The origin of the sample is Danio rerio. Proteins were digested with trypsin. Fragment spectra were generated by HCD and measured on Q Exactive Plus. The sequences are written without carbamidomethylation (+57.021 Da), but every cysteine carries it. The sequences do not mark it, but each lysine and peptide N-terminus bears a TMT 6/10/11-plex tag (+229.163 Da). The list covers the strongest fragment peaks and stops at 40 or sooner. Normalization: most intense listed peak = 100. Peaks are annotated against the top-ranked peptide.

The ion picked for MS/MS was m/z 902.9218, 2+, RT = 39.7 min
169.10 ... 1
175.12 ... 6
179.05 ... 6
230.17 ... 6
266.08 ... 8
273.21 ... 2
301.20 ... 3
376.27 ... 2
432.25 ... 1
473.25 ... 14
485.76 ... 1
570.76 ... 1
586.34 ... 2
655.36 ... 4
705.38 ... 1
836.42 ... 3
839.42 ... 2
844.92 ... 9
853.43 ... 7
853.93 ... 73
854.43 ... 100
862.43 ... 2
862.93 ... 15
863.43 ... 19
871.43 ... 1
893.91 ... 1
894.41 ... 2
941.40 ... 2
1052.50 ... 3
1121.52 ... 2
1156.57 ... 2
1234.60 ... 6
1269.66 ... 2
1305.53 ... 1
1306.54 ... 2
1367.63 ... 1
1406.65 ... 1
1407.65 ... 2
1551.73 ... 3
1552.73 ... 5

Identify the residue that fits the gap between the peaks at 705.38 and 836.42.
Gap 131.04: methionine (M), residue mass 131.04.

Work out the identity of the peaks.
mz,ion
175.12,y1 +R
432.25,y4 +ASV
705.38,y7 +SSV
836.42,y8 +M
1052.50,y10 +SE
301.20,b1 +A
473.25,b3 +GD
586.34,b4 +L
1121.52,y11-H3PO4
1234.60,y12-H3PO4
1406.65,y14-H3PO4
655.36,b5-H3PO4
871.43,b7-H3PO4
273.21,a1
853.93,p-H3PO4++
893.91,p-H2O++
230.17,whole tag
854.43,p-H3PO4++ 13C
894.41,p-H2O++ 13C
1407.65,y14-H3PO4 13C

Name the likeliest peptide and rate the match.
AGDLS(ph)SEMSSVASVR [very strong, 98%]

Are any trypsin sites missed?
No site was missed.

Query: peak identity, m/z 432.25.
That peak, m/z 432.25, is y4: the last 4 residues (ASVR), charge 1+.

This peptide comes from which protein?
Vitellogenin 1 (vtg1, Q1LWN2), residues 947 to 961; the same sequence is also encoded elsewhere (other genes: 1).

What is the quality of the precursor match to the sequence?
Referenced to the computed m/z of 902.9211, the error is +0.8 ppm.